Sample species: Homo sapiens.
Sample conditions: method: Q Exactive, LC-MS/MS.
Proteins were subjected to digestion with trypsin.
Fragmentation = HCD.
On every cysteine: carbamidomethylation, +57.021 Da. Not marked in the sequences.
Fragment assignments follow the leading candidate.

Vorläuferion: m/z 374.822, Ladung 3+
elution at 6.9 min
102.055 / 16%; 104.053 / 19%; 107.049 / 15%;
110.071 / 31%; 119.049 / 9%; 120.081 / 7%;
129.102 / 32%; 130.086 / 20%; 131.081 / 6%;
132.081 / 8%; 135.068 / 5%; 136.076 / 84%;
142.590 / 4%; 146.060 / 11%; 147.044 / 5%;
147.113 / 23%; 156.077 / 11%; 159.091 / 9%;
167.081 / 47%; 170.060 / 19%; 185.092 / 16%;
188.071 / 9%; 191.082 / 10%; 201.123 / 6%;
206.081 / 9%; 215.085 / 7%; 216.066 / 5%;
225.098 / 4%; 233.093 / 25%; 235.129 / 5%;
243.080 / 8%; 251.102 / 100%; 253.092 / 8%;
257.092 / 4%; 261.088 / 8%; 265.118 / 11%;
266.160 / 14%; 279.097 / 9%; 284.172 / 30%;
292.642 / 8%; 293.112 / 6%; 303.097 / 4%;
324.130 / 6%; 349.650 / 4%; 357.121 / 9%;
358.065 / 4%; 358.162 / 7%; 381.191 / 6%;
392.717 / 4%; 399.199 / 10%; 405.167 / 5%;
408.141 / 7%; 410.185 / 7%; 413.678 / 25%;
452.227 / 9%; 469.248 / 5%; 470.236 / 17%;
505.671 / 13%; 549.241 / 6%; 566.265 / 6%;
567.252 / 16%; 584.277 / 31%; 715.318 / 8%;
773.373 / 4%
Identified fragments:
m/z 251.102: a2
m/z 136.076: Imm-Y
m/z 129.102: y1-H2O
m/z 110.071: Imm-H
m/z 584.277: y5
m/z 284.172: y2
m/z 413.678: y7-H2O(2+)
m/z 147.113: y1
m/z 130.086: y1-NH3
m/z 104.053: Imm-M
m/z 470.236: y4
m/z 102.055: Imm-E
m/z 567.252: y5-NH3
m/z 266.160: y2-H2O
m/z 265.118: internal YE-CO
m/z 399.199: y3
m/z 452.227: y4-H2O
m/z 279.097: b2
m/z 261.088: b2-H2O
m/z 292.642: y5(2+)
m/z 715.318: y6
m/z 253.092: internal N(deam)H
m/z 358.162: y6(2+)
m/z 408.141: b3
m/z 381.191: y3-H2O
m/z 324.130: internal AN(deam)H
m/z 293.112: internal YE
m/z 225.098: internal N(deam)H-CO
m/z 142.590: y2(2+)
m/z 349.650: y6-NH3(2+)
First choice: DYEMNAN(deam)HK (probable, 95%)
Modifications: deamidation on N7
Formula: C46H67N13O18S
Theoretical neutral mass: 1121.4448 Da
Intensity explained: 64%
Cleavages seen: 7 of 8
Measured neutral mass: 1121.444 Da
Residues whose order the peaks leave open: D1-Y2